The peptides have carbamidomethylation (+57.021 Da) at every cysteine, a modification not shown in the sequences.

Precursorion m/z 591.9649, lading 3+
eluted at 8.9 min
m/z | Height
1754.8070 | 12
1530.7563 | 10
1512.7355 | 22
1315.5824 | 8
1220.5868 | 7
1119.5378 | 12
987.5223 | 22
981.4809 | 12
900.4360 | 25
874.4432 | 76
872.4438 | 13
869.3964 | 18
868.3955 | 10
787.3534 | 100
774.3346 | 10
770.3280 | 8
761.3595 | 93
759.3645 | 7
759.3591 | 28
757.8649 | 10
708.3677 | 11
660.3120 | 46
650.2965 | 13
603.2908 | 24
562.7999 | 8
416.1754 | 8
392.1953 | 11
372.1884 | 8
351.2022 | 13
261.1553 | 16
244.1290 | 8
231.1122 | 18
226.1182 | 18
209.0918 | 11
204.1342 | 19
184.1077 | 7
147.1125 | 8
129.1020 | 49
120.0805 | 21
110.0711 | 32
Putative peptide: DKQMFHIITGPNMGGK, probability 0.99
Mods: none | Calculated mass: 1772.8702 Da | Precursor error: +1.5 ppm | Intensity explained: 80% | Backbone bonds with an ion: 12 of 15
Annotated peaks:
m/z 787.3534: b6
m/z 761.3595: y8
m/z 874.4432: y9
m/z 129.1020: y1-H2O
m/z 660.3120: y7
m/z 110.0711: H immonium
m/z 759.3591: a6
m/z 900.4360: b7
m/z 603.2908: y6
m/z 1512.7355: y14-H2O
m/z 987.5223: y10
m/z 120.0805: F immonium
m/z 204.1342: y2
m/z 226.1182: b2-H2O
m/z 261.1553: y3
m/z 650.2965: b5
m/z 872.4438: a7
m/z 392.1953: y4
m/z 1530.7563: y14
m/z 147.1125: y1
m/z 372.1884: b3
m/z 416.1754: internal MFH
m/z 244.1290: b2
m/z 562.7999: y11(2+)
m/z 770.3280: b6-NH3

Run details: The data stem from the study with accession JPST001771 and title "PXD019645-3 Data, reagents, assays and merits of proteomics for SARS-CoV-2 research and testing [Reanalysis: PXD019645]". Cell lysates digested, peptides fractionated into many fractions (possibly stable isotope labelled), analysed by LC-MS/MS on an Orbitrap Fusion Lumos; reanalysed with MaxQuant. The protease here was trypsin. Recorded on Orbitrap Fusion Lumos.